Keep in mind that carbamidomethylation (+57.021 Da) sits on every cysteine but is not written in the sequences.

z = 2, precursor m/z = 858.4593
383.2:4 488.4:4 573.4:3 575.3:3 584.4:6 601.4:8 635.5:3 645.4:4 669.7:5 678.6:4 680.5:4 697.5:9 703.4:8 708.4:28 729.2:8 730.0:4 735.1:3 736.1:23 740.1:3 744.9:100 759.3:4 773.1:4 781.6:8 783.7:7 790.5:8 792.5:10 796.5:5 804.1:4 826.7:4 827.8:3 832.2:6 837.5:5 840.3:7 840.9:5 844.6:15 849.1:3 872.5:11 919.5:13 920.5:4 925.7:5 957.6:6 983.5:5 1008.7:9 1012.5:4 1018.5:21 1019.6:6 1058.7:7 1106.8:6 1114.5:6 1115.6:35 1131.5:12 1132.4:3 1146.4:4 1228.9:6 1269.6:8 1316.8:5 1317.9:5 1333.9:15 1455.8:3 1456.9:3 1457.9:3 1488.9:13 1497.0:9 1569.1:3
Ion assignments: y3 at 383.2 | b4 at 488.4 | a5 at 573.4 | b5-NH3 at 584.4 | b5 at 601.4 | y6 at 708.4 | y13-H2O 2+ at 736.1 | y13 2+ at 744.9 | b14 2+ or y14-H2O 2+ at 792.5 | y7 at 844.6 | b8 at 872.5 | y8 at 957.6 | b9 at 1008.7 | y9 at 1058.7 | y10 at 1115.6 | y11 at 1228.9 | b12-NH3 at 1316.8 | b12-NH3 M+1 at 1317.9 | b12 at 1333.9 | y13 at 1488.9 | b13 at 1497.0
Proposed sequence: NLPYIGTLK(+8)PEVYSN
Assignment confidence: 99%
Not ruled out: none
PTMs: a heavy SILAC label on K9
Formula: C73[13C]6H122N16[15N]2O24
Precursor mass error: +1.1 ppm
Explained intensity: 57%
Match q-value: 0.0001
Protein's organism: Staphylococcus aureus

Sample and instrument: This one is from Staphylococcus aureus subsp. aureus str. Newman. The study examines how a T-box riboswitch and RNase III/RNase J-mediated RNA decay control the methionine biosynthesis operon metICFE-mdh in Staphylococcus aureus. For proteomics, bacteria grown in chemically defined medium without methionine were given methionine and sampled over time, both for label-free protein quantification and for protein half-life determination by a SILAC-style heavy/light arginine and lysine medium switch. Digestion protease: trypsin. These are CID spectra. Fragment m/z values are accurate only to about 0.5.